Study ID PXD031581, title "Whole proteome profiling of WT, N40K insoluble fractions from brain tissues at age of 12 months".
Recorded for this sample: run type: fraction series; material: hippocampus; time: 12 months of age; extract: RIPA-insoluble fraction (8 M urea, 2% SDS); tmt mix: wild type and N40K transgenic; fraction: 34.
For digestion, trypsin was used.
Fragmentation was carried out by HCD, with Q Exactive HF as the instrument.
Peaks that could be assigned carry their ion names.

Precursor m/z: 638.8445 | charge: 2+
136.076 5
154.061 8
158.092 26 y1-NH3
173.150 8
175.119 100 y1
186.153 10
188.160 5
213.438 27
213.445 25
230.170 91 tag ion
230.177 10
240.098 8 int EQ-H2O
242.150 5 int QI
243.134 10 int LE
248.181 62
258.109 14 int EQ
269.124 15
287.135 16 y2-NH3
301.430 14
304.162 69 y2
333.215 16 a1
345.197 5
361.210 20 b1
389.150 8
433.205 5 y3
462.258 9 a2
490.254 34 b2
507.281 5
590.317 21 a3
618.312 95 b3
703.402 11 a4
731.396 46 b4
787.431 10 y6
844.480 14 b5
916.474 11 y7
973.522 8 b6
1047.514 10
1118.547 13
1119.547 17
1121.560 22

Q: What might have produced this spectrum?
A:
* (tmt)-MEQILEER | 0.99

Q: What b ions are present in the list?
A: b1, b2, b3, b4, b5 and b6.

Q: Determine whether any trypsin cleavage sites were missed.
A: Missed cleavages: none.

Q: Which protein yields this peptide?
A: Coiled-coil domain-containing protein 33 (Ccdc33, Q3ULW6), residues 732 to 739.

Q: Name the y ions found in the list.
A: y1, y2, y3, y6 and y7.